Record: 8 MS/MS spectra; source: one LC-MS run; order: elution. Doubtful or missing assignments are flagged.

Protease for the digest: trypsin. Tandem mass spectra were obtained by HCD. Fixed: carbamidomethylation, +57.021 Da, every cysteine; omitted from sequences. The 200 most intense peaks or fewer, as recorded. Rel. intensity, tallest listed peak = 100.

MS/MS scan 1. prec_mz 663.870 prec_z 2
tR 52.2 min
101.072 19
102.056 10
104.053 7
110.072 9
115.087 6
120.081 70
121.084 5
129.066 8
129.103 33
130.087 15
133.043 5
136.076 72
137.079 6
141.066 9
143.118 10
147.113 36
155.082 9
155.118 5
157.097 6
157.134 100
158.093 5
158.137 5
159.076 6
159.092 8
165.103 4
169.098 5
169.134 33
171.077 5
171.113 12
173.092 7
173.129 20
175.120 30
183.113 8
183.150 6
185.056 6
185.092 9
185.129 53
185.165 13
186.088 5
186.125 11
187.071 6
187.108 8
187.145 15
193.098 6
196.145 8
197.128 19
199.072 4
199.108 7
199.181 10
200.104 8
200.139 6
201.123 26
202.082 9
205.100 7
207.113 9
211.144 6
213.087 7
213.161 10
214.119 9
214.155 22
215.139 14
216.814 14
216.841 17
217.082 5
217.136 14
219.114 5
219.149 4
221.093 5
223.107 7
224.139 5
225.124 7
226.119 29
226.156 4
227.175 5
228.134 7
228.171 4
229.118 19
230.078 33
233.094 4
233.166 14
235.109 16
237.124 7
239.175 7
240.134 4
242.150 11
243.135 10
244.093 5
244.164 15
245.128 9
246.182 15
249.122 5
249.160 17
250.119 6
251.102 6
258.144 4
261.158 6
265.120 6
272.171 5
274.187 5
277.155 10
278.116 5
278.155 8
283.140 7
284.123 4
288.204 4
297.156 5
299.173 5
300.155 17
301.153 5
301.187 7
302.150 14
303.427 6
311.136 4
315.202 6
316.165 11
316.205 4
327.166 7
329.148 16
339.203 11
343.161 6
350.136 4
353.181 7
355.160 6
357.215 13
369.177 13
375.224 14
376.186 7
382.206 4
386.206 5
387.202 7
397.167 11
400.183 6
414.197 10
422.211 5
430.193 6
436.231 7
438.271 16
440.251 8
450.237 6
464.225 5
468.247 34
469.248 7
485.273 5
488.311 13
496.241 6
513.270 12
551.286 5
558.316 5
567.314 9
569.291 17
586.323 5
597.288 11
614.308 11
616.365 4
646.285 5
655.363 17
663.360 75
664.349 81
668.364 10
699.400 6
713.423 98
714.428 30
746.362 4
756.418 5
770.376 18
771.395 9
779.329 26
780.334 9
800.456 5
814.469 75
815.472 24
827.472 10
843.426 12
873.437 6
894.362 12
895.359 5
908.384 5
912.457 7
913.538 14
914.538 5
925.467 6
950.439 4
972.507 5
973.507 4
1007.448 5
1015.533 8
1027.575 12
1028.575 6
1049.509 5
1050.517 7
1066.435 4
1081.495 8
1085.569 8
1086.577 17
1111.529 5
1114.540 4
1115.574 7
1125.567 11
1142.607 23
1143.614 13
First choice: ALDNVTPQVE[Methyl]VK (55%)
Peak labels: 147.113: y(1), 246.182: y(2), 488.311: y(4), 616.365: y(5), 713.423: y(6), 357.215: y(6)^2+, 814.469: y(7), 913.538: y(8), 1027.575: y(9), 1142.607: y(10), 185.129: b(2), 300.155: b(3), 414.197: b(4), 513.270: b(5), 614.308: b(6), 129.103: y(1)-H2O, 130.087: y(1)-NH3, 228.171: y(2)-H2O, 1125.567: y(10)-NH3, 397.167: b(4)-NH3, 496.241: b(5)-NH3, 597.288: b(6)-NH3, 157.134: a(2), 386.206: a(4), 485.273: a(5), 586.323: a(6), 655.363: parent-NH3^2+, 327.166: internal-TPQ, 329.148: internal-DNV, 343.161: internal-LDN, 430.193: internal-DNVT, 468.247: internal-PQVE[Methyl], 567.314: internal-PQVE[Methyl]V, 101.072: Imm-Q, 158.137: a(2) 13C, 469.248: internal-PQVE[Methyl] 13C, 714.428: y(6) 13C, 815.472: y(7) 13C, 914.538: y(8) 13C, 1028.575: y(9) 13C, 1143.614: y(10) 13C

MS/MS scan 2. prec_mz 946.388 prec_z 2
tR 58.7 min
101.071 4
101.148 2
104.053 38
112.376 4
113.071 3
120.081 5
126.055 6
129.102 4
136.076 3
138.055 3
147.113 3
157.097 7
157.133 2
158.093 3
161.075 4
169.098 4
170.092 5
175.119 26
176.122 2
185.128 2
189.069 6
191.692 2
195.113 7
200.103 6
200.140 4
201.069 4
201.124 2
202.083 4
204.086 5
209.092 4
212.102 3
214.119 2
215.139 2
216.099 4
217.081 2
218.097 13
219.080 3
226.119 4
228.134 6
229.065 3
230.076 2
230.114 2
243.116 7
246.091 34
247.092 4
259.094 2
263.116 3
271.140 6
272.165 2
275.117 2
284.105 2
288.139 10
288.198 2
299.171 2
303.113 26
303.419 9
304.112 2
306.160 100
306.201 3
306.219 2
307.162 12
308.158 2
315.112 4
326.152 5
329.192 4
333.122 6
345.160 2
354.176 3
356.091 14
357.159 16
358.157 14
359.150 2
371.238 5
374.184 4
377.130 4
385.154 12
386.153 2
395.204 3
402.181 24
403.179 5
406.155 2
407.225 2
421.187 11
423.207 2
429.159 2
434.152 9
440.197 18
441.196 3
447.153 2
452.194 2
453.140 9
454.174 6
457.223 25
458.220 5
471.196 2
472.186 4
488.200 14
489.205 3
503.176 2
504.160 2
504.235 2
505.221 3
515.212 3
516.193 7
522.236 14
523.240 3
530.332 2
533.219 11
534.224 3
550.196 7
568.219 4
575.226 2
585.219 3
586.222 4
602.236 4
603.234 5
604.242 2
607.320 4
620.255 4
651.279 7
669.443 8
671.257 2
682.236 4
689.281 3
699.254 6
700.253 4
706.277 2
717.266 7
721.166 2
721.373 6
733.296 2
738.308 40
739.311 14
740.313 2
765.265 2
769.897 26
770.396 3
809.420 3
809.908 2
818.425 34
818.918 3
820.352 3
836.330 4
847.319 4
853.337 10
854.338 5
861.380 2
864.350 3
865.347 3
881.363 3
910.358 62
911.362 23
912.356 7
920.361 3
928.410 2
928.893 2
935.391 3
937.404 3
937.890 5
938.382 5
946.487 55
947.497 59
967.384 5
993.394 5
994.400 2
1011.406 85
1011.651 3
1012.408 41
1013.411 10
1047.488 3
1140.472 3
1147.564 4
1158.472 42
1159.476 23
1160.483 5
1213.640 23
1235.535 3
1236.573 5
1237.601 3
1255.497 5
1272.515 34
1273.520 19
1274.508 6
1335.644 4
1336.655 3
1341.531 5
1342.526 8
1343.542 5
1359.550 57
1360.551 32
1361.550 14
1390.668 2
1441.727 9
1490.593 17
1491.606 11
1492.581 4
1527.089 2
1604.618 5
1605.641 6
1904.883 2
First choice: no confident match

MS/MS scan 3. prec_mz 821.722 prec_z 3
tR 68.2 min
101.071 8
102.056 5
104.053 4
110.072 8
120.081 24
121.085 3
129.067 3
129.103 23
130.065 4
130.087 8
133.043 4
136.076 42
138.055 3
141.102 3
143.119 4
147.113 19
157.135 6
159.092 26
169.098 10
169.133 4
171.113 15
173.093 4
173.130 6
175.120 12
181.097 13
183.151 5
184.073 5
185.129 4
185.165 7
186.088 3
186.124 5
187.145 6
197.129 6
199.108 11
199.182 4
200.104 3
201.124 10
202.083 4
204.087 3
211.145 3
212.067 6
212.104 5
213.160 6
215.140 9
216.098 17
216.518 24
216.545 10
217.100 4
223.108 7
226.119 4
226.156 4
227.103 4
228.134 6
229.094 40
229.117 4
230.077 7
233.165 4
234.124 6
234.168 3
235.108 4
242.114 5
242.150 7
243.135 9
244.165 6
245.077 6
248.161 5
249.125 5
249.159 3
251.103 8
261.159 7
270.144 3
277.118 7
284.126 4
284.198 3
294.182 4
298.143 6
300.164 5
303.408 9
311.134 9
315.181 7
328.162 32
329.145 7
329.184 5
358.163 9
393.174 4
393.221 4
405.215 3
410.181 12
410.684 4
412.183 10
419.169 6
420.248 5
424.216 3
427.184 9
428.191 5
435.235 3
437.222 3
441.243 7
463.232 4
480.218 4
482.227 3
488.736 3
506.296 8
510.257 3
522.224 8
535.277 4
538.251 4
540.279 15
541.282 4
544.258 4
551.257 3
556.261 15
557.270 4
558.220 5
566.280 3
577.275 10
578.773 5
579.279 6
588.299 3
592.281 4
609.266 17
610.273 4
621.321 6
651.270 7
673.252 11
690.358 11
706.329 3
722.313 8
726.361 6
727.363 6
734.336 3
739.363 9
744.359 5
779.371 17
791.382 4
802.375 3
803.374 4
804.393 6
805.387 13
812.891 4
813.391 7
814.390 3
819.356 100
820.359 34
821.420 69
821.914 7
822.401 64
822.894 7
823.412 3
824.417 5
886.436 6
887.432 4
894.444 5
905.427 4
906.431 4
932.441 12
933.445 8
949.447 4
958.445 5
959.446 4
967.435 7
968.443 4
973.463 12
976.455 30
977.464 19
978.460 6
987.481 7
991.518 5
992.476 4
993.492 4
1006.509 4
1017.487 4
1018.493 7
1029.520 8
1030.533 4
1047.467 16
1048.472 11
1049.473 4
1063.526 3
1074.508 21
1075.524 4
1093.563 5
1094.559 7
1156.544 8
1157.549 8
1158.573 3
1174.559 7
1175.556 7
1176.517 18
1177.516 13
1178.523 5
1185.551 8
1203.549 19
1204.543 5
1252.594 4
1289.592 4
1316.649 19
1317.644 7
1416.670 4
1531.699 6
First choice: YSWKPEGGAPVIEDIPAEEMDK at M+2 (90%)
Mods: none
Peak labels: 147.113: y(1), 522.224: y(4), 651.270: y(5), 819.356: y(7), 410.181: y(7)^2+, 932.441: y(8), 1047.467: y(9), 1176.517: y(10), 1289.592: y(11), 251.103: b(2), 976.455: b(9), 488.736: b(9)^2+, 129.103: y(1)-H2O, 130.087: y(1)-NH3, 419.169: b(3)-H2O, 958.445: b(9)-H2O, 480.218: b(9)-NH3^2+, 813.391: b(15)-NH3^2+, 223.108: a(2), 186.088: internal-GGA, 226.119: internal-GAP, 284.126: internal-PEG, 358.163: internal-IED, 412.183: internal-PEGGA, 427.184: internal-PAEE, 541.282: internal-WKPE, 558.220: internal-PAEEM, 673.252: internal-PAEEMD, 102.056: Imm-E, 104.053: Imm-M, 136.076: Imm-Y, 159.092: Imm-W, 410.684: y(7)^2+ 13C, 428.191: internal-PAEE 13C, 820.359: y(7) 13C, 933.445: y(8) 13C, 959.446: b(9)-H2O 13C, 977.464: b(9) 13C, 978.460: b(9) 13C2, 1048.472: y(9) 13C, 1049.473: y(9) 13C2, 1177.516: y(10) 13C, 1178.523: y(10) 13C2

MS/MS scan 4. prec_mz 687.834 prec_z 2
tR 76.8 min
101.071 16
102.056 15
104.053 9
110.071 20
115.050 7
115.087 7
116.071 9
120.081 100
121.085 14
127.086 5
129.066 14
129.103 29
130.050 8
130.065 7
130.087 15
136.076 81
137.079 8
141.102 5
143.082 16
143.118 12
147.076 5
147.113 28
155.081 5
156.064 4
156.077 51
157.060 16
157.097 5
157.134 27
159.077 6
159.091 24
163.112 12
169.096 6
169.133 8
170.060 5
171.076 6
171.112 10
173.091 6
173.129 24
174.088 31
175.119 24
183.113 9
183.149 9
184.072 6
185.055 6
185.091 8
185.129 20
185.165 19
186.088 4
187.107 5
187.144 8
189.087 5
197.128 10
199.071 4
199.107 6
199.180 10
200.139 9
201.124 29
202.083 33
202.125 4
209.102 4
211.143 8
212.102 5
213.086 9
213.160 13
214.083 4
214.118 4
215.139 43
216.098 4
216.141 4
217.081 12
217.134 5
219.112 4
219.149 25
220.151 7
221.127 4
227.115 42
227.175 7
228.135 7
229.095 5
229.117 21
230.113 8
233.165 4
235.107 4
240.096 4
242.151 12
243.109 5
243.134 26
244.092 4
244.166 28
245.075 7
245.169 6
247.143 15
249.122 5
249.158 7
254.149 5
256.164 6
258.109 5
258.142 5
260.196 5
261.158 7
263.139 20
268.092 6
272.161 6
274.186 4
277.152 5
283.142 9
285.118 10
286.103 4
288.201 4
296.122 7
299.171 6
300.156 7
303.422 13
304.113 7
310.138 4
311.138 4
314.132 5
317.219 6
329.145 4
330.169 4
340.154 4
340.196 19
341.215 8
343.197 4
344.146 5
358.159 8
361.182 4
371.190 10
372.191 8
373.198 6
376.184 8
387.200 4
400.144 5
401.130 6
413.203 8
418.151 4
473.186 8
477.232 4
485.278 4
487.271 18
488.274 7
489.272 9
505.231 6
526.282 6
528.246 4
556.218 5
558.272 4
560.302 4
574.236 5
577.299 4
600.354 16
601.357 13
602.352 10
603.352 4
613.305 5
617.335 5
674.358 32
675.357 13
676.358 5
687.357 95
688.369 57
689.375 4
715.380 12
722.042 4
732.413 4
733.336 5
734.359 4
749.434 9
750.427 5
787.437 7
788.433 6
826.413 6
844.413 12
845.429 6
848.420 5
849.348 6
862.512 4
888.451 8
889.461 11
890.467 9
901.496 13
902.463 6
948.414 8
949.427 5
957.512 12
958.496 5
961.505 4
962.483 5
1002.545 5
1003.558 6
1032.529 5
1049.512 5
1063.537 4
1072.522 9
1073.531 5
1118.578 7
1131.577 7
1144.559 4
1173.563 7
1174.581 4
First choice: NSTDLEDIFIAH (99%)
Mods: none
Peak labels: 156.077: y(1), 227.115: y(2), 340.196: y(3), 487.271: y(4), 600.354: y(5), 715.380: y(6), 844.413: y(7), 957.512: y(8), 1072.522: y(9), 1173.563: y(10), 202.083: b(2), 418.151: b(4), 209.102: y(2)-H2O, 826.413: y(7)-H2O, 184.072: b(2)-H2O, 185.055: b(2)-NH3, 285.118: b(3)-H2O, 286.103: b(3)-NH3, 400.144: b(4)-H2O, 401.130: b(4)-NH3, 174.088: a(2), 304.113: internal-STD, 330.169: internal-TDL, 340.154: internal-DLE-H2O, 358.159: internal-DLE, 473.186: internal-DLED, 489.272: internal-DIFI, 505.231: internal-EDIF, 102.056: Imm-E, 110.071: Imm-H, 120.081: Imm-F, 121.085: Imm-F 13C, 488.274: y(4) 13C, 1073.531: y(9) 13C

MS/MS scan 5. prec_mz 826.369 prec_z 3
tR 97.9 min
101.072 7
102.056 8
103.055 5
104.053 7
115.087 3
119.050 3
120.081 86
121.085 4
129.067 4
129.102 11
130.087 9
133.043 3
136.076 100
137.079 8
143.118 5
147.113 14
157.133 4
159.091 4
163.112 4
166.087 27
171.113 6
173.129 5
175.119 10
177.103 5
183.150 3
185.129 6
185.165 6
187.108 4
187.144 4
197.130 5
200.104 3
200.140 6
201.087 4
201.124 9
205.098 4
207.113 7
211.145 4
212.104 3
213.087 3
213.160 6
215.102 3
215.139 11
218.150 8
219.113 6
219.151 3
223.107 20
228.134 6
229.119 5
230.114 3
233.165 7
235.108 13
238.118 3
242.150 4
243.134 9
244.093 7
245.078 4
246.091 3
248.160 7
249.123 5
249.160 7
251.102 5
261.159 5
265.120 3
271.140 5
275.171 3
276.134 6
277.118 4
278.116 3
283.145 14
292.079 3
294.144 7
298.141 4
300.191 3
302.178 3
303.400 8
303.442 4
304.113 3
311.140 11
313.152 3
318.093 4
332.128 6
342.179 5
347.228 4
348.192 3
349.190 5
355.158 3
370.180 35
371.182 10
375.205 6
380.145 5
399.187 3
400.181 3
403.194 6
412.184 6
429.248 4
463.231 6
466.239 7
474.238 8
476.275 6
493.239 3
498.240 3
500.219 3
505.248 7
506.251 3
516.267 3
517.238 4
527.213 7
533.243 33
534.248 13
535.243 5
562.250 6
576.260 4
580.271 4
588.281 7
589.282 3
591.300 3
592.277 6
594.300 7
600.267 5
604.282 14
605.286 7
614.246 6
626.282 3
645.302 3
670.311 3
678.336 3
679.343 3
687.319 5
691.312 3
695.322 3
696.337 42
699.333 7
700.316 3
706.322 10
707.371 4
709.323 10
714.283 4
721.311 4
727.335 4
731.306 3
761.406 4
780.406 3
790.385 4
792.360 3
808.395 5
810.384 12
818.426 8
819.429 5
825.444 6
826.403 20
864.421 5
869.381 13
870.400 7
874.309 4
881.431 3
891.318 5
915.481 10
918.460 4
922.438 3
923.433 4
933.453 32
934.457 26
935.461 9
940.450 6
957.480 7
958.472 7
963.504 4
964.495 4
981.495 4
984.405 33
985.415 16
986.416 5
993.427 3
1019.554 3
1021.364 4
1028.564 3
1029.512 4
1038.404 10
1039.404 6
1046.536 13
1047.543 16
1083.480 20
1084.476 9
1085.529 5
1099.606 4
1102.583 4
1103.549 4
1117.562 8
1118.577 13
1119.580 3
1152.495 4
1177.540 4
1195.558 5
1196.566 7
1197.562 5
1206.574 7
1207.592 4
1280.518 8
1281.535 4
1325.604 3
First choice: LGDNAEMCFIELVDYNENMAK at M+1 (99%)
Mods: only the fixed ones
Peak labels: 147.113: y(1), 218.150: y(2), 349.190: y(3), 463.231: y(4), 592.277: y(5), 706.322: y(6), 869.381: y(7), 984.405: y(8), 1083.480: y(9), 1196.566: y(10), 1325.604: y(11), 171.113: b(2), 400.181: b(4), 600.267: b(6), 731.306: b(7), 1038.404: b(9), 1280.518: b(11), 129.102: y(1)-H2O, 130.087: y(1)-NH3, 200.140: y(2)-H2O, 201.124: y(2)-NH3, 533.243: y(9)-H2O^2+, 714.283: b(7)-NH3, 874.309: b(8)-NH3, 1021.364: b(9)-NH3, 143.118: a(2), 332.128: internal-AEM, 102.056: Imm-E, 104.053: Imm-M, 120.081: Imm-F, 133.043: Imm-C(cam), 136.076: Imm-Y, 121.085: Imm-F 13C, 137.079: Imm-Y 13C, 985.415: y(8) 13C, 986.416: y(8) 13C2, 1039.404: b(9) 13C, 1084.476: y(9) 13C, 1197.562: y(10) 13C

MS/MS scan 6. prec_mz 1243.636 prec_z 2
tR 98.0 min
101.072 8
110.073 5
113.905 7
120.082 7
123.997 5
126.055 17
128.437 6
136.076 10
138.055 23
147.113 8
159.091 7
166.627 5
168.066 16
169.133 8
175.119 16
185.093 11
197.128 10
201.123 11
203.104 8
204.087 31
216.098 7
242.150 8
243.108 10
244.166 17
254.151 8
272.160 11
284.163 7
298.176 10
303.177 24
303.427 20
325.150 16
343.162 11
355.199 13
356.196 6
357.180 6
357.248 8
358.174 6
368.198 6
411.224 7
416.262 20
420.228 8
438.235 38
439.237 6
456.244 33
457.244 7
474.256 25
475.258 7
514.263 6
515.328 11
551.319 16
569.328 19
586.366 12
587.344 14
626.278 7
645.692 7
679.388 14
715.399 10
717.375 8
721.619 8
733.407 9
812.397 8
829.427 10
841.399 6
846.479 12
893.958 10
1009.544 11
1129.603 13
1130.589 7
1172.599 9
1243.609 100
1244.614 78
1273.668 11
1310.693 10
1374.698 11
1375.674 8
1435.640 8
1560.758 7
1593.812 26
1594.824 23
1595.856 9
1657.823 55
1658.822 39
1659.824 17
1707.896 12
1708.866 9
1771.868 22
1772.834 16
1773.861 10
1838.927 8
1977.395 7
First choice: NTLAGVEKPDAYTDYLM[Oxidation]AVLGAR at M+2 (85%)
Mods: oxidation on M17
Peak labels: 175.119: y(1), 303.177: y(3), 416.262: y(4), 515.328: y(5), 586.366: y(6), 733.407: y(7), 846.479: y(8), 1009.544: y(9), 216.098: b(2), 136.076: Imm-Y

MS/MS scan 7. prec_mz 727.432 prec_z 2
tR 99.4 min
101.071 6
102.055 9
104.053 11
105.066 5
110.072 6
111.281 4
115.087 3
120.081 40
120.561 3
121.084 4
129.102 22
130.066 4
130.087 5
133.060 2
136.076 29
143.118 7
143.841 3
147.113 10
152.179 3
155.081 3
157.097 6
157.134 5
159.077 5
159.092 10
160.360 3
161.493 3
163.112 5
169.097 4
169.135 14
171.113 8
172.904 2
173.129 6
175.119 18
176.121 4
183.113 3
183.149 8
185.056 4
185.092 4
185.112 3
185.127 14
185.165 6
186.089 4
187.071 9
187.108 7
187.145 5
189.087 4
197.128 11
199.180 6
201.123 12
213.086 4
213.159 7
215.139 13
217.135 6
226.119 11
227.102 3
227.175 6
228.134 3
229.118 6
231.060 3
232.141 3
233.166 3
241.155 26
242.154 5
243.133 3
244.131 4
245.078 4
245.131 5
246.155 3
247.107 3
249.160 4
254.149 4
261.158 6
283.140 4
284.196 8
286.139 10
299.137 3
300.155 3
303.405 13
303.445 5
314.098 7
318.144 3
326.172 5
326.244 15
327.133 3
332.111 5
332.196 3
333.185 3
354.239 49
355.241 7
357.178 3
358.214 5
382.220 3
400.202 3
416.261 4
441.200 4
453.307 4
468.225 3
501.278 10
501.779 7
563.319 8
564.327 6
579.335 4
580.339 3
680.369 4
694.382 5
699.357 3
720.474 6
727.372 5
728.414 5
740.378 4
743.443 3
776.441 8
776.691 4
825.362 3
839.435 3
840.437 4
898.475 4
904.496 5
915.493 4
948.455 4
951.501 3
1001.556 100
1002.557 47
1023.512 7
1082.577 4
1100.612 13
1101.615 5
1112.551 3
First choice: [Formyl]-VLIVPQNFVVAAR (85%)
Mods: formylation on the N-terminus
Peak labels: 175.119: y(1), 246.155: y(2), 416.261: y(4), 776.441: y(7), 904.496: y(8), 1001.556: y(9), 501.278: y(9)^2+, 1100.612: y(10), 241.155: b(2), 354.239: b(3), 453.307: b(4), 213.159: a(2), 326.244: a(3), 101.071: Imm-Q, 120.081: Imm-F, 121.084: Imm-F 13C, 176.121: y(1) 13C, 355.241: b(3) 13C, 501.779: y(9)^2+ 13C, 1002.557: y(9) 13C, 1101.615: y(10) 13C

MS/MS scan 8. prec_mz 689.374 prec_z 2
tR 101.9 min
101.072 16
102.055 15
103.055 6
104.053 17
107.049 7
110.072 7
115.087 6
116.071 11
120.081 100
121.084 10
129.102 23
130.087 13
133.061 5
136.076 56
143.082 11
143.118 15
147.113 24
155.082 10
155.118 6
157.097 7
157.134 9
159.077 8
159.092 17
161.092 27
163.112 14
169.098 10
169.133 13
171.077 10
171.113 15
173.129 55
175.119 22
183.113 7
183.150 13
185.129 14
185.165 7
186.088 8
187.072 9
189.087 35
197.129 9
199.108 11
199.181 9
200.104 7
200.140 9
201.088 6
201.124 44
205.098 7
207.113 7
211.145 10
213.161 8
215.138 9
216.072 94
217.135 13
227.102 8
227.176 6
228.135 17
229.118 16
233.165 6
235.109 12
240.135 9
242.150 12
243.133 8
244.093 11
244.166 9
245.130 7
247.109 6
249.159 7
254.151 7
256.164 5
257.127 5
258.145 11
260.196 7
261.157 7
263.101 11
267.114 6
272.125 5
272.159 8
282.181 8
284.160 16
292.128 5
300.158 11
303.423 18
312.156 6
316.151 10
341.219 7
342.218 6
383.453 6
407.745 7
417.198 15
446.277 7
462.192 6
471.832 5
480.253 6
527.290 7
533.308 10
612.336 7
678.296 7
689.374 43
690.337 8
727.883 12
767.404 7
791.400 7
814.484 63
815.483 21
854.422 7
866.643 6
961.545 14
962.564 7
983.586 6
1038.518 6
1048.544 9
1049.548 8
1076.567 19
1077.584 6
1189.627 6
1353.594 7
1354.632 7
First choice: TSLDFPALSWLK (99%)
Mods: none
Peak labels: 147.113: y(1), 260.196: y(2), 446.277: y(3), 533.308: y(4), 814.484: y(7), 407.745: y(7)^2+, 961.545: y(8), 1076.567: y(9), 189.087: b(2), 417.198: b(4), 129.102: y(1)-H2O, 130.087: y(1)-NH3, 171.077: b(2)-H2O, 284.160: b(3)-H2O, 161.092: a(2), 689.374: parent^2+, 254.151: internal-ALS-H2O, 272.159: internal-ALS, 282.181: internal-PAL, 316.151: internal-SLD, 120.081: Imm-F, 159.092: Imm-W, 121.084: Imm-F 13C, 815.483: y(7) 13C